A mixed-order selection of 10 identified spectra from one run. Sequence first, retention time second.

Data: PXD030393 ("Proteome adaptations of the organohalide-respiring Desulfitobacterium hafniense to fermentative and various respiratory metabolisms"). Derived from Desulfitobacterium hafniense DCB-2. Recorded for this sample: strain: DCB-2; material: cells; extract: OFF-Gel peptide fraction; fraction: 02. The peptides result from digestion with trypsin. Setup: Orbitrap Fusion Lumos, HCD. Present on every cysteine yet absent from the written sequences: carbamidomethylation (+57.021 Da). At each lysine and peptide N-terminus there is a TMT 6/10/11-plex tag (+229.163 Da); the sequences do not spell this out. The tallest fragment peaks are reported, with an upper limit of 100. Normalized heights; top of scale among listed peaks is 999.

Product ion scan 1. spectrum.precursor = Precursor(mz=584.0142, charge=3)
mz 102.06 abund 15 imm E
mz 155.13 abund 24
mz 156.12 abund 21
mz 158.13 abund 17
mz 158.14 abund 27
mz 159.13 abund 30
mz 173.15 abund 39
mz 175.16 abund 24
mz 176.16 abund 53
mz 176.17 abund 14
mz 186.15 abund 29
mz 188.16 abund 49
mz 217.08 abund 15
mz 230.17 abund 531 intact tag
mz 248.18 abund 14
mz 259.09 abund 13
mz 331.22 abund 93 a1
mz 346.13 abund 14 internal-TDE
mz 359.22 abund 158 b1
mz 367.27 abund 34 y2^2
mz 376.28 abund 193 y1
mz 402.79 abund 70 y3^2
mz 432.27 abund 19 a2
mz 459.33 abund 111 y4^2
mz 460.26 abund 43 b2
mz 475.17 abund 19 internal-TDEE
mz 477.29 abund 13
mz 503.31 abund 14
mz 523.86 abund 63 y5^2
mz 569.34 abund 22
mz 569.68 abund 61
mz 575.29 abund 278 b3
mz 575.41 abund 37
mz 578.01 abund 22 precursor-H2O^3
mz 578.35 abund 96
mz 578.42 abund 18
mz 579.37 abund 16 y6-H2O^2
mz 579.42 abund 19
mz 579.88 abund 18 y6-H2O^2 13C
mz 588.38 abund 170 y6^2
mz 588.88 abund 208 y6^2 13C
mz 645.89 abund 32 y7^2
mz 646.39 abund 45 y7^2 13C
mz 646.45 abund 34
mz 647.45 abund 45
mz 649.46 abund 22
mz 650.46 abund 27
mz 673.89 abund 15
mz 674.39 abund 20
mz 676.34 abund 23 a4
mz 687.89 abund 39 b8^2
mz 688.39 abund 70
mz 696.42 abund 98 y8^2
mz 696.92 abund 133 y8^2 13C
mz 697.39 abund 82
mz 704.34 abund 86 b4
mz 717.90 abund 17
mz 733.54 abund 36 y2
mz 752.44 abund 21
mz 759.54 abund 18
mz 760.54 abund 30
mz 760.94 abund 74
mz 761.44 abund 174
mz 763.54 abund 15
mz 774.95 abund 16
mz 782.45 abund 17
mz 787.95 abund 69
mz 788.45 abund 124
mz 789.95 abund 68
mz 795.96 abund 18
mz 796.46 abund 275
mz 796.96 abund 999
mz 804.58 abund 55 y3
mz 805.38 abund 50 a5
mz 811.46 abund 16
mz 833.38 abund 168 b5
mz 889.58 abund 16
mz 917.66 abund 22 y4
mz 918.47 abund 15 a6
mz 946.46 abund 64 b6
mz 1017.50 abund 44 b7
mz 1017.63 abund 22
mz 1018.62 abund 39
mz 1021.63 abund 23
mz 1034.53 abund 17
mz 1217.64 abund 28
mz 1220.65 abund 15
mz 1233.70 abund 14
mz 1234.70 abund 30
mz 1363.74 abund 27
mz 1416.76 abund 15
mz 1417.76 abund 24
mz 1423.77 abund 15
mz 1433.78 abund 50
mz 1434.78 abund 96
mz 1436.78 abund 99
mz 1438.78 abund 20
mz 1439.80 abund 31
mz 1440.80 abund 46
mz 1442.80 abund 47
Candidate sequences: {"ETDEEIAKK": "99%"}
RT (min): 62.1

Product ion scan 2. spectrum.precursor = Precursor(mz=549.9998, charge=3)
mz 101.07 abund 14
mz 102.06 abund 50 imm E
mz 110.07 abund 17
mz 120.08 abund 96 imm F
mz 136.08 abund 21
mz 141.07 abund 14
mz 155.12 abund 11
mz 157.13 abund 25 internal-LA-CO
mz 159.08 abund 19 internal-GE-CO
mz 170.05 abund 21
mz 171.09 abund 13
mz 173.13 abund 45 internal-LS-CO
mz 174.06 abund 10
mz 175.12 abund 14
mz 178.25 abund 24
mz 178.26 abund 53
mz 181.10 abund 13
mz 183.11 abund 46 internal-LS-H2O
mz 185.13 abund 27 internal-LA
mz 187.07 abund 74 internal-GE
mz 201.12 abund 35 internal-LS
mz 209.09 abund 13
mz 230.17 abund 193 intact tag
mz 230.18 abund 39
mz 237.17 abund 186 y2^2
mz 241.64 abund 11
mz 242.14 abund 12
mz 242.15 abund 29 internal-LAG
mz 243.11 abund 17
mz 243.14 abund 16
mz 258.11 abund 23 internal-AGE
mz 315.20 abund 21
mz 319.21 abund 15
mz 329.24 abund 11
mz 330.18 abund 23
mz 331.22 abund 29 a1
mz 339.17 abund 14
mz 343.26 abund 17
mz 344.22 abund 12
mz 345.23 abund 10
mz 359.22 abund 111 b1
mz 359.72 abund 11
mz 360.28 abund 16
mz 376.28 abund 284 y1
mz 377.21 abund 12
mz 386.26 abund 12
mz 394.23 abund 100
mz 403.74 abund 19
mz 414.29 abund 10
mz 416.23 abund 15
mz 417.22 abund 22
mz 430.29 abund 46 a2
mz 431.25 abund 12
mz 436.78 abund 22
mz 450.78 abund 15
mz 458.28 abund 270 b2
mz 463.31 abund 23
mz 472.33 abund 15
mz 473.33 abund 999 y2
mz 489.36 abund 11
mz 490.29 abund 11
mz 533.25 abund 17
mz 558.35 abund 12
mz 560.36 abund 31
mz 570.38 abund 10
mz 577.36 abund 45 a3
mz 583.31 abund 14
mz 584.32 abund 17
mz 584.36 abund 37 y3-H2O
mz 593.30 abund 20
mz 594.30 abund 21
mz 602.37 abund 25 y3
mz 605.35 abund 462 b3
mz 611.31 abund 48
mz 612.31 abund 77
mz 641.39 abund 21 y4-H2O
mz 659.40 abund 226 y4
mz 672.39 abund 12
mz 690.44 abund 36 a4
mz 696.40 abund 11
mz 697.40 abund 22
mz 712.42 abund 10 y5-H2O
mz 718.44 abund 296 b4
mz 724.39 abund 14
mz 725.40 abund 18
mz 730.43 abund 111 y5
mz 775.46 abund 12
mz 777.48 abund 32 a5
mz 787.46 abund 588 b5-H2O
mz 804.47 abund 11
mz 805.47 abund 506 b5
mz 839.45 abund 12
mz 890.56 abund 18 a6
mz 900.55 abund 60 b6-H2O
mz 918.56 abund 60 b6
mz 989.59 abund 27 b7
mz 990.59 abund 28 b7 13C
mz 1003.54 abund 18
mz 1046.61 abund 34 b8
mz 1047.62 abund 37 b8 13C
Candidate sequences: {"EVFLSLAGEPK": "99%"}
RT (min): 101.4

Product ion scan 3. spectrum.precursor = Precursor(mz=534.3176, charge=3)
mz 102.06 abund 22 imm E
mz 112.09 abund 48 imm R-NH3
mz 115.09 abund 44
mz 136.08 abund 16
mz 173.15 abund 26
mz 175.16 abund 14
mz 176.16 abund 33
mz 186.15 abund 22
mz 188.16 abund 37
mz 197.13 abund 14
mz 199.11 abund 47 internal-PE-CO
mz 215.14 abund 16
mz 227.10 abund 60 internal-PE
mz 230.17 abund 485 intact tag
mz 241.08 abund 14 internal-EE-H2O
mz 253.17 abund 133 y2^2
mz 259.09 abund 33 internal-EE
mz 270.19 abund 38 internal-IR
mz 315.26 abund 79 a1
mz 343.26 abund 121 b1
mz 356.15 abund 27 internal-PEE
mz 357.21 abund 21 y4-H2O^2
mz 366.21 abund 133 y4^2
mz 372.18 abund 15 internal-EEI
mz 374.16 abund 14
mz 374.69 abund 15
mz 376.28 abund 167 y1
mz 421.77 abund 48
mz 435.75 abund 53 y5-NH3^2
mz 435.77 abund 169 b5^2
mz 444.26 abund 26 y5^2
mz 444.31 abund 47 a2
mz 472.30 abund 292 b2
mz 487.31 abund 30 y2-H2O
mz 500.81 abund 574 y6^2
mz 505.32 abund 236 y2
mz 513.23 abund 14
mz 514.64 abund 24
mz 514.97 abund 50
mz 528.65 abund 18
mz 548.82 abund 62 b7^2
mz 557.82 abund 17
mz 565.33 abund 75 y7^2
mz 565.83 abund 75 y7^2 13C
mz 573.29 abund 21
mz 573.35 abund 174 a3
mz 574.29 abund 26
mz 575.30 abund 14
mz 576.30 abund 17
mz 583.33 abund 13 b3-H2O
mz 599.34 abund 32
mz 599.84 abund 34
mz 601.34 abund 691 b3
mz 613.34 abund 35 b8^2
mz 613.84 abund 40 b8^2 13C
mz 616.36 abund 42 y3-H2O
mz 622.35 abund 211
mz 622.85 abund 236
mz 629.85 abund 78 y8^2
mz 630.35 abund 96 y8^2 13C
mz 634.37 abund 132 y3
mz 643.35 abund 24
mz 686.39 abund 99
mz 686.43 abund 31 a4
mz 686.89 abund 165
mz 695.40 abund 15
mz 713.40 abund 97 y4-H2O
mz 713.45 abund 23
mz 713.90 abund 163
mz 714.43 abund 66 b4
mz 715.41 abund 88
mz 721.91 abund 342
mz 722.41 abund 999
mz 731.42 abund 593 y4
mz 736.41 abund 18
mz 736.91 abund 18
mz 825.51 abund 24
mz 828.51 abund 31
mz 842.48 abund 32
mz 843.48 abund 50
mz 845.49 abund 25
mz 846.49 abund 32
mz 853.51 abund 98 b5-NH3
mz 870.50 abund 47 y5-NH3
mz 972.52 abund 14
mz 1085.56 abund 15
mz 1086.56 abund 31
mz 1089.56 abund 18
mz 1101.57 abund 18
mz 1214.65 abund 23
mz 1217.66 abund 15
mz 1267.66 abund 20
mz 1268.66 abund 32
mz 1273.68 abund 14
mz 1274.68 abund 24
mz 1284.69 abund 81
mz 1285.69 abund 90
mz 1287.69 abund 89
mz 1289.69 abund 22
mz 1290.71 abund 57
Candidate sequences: {"LEEIRPEEK": "99%"}
RT (min): 70.4

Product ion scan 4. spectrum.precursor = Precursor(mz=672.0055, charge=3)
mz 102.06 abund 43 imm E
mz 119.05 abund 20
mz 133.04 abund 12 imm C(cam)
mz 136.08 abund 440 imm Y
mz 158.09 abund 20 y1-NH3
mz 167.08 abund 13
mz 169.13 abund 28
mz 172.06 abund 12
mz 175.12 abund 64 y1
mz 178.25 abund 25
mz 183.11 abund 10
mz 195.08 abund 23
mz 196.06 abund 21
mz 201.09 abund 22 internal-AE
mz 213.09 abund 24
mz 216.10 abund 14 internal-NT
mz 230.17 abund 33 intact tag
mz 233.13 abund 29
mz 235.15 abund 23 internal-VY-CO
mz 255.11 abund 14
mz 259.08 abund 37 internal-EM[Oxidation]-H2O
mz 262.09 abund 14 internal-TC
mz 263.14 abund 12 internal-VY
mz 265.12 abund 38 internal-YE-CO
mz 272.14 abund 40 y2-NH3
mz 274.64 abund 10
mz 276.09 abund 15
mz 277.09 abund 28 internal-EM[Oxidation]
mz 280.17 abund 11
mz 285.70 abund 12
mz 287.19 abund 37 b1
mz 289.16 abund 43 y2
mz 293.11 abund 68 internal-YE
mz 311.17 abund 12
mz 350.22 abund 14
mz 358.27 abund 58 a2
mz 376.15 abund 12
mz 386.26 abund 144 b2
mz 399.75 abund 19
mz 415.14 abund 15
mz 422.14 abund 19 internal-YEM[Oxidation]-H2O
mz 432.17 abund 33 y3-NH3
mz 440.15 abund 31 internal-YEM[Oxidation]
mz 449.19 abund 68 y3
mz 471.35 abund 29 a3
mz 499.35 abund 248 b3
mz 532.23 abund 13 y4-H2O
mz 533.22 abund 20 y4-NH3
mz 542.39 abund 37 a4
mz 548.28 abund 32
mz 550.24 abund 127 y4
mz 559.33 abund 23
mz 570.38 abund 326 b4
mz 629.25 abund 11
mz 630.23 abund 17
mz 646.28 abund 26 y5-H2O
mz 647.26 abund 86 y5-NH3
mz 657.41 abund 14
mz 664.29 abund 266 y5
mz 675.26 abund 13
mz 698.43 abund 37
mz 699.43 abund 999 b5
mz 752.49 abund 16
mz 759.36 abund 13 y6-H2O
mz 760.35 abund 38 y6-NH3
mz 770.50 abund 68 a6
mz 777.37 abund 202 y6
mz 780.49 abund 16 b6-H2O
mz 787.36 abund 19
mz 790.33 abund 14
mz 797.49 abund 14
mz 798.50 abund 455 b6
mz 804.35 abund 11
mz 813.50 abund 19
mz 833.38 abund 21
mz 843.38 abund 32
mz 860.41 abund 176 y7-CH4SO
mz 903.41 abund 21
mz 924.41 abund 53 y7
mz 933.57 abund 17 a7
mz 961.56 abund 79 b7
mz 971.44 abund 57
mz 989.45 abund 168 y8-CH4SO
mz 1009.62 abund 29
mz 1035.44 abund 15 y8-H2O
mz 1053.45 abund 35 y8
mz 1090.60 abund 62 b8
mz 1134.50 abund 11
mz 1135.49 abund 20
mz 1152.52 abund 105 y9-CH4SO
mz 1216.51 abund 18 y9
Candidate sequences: {"GVLAEVYEM[Oxidation]LNTCNR": "99%"}
RT (min): 107.9

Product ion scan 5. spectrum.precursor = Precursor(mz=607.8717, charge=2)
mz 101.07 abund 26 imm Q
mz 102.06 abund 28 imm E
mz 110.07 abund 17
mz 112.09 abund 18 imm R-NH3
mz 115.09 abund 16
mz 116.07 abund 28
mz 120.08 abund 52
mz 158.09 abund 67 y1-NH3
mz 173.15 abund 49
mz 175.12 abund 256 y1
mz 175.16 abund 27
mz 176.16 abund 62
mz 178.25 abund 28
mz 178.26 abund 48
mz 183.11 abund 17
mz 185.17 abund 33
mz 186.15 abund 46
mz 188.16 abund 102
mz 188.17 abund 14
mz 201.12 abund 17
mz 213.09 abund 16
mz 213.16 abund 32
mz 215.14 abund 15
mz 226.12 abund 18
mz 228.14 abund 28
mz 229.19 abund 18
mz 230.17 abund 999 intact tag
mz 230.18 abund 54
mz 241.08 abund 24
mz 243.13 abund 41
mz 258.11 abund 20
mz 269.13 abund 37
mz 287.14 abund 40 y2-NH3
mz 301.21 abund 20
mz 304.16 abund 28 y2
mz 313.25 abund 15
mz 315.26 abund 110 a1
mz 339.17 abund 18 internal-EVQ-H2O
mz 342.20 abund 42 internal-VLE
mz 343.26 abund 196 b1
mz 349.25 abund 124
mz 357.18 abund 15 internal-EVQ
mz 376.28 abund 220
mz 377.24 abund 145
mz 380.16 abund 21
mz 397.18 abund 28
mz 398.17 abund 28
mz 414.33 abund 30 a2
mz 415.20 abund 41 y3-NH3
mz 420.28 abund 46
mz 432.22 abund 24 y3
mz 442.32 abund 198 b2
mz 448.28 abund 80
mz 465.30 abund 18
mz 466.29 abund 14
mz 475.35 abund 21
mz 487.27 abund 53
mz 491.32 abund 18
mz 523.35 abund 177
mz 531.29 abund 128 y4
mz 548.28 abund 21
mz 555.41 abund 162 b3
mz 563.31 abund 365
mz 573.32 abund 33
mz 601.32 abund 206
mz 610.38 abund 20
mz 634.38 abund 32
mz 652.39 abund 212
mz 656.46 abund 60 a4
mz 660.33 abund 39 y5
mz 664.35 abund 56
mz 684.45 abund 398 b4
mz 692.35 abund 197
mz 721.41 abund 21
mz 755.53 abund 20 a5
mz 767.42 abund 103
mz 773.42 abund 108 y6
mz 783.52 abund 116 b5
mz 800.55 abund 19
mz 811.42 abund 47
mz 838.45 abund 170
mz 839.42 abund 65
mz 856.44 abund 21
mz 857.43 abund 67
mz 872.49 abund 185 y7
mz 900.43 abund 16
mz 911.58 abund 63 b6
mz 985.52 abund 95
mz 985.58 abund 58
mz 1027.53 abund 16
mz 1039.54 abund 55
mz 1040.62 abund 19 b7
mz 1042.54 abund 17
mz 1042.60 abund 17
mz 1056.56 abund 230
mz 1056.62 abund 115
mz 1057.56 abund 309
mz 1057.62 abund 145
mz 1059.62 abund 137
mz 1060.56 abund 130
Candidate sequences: {"LVLEVQER": "99%"}
RT (min): 83.1

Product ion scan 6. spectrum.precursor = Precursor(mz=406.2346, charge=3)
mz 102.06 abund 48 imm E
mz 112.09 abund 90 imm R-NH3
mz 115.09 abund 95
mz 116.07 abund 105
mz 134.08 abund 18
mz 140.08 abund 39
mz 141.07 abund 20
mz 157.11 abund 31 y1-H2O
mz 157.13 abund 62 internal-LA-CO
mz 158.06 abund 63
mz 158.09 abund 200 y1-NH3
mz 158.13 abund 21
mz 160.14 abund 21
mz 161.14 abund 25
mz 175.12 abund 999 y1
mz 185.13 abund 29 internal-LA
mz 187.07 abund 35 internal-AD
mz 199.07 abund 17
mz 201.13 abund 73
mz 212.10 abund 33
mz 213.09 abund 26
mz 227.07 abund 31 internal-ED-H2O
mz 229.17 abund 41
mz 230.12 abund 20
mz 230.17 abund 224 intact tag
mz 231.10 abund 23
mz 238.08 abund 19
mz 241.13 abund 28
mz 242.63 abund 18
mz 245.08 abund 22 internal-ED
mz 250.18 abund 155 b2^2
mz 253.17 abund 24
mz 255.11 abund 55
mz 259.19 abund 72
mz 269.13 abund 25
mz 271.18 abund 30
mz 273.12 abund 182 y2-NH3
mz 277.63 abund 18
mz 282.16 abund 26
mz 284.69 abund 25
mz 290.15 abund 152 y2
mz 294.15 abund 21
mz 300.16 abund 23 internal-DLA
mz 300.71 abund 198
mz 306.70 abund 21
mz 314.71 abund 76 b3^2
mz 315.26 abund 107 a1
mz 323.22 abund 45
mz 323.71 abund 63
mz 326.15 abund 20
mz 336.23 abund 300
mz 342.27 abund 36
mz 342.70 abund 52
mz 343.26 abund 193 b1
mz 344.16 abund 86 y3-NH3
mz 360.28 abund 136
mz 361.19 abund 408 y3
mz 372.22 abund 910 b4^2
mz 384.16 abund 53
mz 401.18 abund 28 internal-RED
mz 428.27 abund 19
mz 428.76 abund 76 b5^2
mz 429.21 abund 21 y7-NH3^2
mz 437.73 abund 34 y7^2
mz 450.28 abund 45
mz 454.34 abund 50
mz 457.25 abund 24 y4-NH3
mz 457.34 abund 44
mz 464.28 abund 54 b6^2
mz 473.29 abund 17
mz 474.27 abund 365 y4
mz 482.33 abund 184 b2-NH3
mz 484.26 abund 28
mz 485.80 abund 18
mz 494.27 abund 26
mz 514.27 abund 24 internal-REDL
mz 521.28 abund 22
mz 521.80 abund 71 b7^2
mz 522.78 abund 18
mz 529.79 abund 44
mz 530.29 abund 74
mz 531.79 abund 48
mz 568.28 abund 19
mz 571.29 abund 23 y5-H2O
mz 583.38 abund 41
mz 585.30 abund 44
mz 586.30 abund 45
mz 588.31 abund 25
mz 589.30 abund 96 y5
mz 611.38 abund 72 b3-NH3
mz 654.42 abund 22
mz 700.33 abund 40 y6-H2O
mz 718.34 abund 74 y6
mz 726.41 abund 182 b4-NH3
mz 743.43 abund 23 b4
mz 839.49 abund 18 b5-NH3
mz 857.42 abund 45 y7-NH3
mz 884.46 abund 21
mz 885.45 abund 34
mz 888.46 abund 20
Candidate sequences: {"IREDLADR": "99%"}
RT (min): 57.5

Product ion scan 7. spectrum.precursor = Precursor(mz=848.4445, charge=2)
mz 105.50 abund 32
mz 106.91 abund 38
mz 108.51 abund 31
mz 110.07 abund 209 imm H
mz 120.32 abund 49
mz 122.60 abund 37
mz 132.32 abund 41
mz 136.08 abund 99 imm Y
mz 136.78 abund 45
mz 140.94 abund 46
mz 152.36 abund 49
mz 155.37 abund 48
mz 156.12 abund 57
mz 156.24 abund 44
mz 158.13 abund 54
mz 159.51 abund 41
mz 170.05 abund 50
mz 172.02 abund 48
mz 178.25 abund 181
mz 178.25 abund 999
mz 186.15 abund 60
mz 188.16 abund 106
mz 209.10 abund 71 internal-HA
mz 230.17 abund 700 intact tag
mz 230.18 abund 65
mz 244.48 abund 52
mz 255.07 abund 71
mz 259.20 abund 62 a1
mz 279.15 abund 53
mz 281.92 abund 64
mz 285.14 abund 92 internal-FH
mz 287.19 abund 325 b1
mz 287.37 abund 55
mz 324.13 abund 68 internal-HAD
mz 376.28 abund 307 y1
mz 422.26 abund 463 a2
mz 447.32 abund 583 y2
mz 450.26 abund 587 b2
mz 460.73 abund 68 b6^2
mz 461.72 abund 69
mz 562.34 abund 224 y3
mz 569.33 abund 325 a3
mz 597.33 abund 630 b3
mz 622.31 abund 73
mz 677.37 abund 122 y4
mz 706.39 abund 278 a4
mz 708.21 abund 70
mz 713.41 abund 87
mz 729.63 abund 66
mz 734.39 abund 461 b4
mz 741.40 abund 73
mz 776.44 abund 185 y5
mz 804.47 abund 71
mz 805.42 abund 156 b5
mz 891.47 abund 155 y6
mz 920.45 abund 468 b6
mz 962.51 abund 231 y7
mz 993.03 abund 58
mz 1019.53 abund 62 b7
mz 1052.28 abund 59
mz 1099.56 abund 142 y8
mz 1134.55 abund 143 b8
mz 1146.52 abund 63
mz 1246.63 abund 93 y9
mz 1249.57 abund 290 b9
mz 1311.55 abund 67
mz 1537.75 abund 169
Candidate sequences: {"GYFHADVDDAK": "99%"}
RT (min): 70.6

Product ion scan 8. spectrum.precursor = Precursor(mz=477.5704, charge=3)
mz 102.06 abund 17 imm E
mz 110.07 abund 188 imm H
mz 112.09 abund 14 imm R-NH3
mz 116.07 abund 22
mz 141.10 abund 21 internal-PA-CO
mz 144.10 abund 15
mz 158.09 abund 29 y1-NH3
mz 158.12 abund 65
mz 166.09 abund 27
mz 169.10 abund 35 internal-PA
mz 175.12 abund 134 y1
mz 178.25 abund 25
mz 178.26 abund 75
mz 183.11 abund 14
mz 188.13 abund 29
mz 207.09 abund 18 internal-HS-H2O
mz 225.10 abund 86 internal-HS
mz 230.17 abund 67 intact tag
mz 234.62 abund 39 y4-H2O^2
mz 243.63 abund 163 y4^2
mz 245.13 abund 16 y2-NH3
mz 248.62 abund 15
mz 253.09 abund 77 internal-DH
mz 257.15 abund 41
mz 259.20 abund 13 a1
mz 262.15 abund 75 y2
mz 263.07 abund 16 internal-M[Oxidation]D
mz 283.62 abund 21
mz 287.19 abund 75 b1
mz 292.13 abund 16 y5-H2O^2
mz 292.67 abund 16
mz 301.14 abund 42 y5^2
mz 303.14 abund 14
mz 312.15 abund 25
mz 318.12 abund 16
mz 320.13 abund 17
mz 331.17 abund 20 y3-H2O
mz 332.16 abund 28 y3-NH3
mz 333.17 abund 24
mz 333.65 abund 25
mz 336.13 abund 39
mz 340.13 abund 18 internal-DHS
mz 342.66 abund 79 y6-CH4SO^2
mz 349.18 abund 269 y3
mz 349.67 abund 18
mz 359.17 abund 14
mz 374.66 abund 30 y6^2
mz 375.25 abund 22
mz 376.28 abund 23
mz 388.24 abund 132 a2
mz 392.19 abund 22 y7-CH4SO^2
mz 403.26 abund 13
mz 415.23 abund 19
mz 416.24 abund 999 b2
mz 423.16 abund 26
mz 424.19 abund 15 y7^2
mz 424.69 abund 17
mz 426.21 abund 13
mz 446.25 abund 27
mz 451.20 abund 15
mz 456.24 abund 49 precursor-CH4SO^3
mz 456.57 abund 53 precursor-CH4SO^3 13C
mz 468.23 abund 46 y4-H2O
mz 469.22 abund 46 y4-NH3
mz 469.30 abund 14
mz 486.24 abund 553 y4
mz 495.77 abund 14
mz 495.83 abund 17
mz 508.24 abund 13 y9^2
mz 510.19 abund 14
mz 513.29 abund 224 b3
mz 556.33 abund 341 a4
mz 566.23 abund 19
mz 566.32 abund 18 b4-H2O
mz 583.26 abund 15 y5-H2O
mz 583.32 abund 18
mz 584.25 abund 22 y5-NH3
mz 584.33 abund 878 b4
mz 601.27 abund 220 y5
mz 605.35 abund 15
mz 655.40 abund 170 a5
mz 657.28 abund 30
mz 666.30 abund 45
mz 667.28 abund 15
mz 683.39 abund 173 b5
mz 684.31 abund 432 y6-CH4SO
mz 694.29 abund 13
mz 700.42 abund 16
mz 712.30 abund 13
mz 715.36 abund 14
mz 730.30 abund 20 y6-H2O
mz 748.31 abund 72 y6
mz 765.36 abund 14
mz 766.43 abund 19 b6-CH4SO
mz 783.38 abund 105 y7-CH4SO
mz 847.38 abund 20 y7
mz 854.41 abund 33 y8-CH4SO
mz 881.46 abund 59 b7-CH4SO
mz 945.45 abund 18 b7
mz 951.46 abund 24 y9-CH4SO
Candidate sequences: {"GEPAVM[Oxidation]DHSSR": "99%"}
RT (min): 40.2

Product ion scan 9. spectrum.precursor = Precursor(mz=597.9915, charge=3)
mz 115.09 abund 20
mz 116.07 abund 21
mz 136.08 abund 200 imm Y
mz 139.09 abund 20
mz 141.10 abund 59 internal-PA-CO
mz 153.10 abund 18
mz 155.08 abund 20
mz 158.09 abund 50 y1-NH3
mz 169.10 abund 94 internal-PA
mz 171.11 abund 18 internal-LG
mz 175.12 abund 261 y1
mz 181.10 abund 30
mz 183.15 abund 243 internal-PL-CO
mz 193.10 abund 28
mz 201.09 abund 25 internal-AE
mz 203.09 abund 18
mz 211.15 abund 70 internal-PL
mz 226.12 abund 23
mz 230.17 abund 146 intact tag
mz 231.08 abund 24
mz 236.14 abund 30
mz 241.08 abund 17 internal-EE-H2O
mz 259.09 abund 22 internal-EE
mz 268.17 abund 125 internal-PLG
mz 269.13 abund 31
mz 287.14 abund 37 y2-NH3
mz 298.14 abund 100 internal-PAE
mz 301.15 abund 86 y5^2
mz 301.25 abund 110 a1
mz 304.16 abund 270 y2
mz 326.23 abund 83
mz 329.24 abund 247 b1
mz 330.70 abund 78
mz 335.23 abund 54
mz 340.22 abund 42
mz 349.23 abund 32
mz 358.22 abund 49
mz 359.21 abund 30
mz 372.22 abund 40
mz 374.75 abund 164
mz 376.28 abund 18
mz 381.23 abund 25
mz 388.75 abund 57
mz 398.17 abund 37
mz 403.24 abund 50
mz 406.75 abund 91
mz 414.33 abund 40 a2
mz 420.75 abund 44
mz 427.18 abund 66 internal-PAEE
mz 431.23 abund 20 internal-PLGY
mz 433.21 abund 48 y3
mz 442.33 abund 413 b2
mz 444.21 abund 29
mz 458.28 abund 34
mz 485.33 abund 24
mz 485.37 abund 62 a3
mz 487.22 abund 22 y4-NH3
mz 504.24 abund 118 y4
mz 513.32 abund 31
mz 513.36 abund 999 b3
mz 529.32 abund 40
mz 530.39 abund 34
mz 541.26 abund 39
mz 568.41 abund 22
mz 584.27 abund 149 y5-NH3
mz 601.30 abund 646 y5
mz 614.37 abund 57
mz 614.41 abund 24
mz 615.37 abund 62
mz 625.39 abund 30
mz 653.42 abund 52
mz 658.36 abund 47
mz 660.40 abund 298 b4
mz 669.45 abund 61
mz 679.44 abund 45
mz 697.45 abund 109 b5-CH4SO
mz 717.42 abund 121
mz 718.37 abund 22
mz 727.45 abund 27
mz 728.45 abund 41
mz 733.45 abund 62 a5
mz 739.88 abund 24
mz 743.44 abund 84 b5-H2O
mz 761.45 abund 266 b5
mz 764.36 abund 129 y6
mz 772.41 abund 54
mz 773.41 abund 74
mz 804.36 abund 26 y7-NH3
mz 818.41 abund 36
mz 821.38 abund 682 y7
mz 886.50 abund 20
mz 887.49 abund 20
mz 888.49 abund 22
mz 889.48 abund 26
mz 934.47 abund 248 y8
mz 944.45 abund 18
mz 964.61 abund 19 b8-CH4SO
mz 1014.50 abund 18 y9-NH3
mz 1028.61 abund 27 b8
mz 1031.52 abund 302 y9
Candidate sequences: {"VLAM[Oxidation]TPLGYPAEER": "99%"}
RT (min): 89.3

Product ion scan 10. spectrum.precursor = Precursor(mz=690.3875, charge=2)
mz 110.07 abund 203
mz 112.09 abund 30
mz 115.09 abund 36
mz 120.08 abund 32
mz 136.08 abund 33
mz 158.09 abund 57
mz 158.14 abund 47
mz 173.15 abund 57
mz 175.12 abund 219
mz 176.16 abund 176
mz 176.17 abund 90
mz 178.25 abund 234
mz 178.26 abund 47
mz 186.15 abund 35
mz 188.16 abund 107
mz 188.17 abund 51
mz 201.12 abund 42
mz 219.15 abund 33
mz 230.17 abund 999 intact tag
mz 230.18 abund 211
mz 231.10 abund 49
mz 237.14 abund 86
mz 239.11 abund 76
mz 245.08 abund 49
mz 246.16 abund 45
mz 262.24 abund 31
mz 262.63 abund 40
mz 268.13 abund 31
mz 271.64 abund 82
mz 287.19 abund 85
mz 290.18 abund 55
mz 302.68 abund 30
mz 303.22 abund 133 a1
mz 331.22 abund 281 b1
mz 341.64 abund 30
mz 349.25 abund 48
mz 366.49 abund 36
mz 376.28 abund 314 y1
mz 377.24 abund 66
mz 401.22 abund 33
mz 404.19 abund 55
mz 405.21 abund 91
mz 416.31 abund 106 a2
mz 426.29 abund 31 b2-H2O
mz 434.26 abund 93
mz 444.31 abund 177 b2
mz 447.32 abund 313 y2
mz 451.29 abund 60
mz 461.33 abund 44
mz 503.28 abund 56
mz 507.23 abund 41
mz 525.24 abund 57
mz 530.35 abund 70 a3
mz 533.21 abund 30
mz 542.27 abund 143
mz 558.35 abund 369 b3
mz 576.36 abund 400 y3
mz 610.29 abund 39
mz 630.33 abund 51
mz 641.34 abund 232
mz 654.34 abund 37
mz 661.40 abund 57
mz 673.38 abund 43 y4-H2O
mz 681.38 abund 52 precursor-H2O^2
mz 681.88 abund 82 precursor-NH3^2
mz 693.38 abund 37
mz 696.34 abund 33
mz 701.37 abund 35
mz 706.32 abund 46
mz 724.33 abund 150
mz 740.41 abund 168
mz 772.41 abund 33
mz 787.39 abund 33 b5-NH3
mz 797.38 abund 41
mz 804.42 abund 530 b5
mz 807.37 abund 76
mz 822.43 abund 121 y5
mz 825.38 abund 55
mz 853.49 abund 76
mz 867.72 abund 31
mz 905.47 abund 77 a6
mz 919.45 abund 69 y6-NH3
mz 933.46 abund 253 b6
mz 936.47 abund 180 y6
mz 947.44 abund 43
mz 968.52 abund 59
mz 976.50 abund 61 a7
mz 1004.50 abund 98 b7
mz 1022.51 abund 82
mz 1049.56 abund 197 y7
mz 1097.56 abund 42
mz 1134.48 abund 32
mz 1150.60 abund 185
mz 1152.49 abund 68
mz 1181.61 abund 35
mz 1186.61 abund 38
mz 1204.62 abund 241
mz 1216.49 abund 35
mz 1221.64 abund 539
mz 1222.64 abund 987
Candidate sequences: {"TLNMDEAK": "99%"}
RT (min): 71.7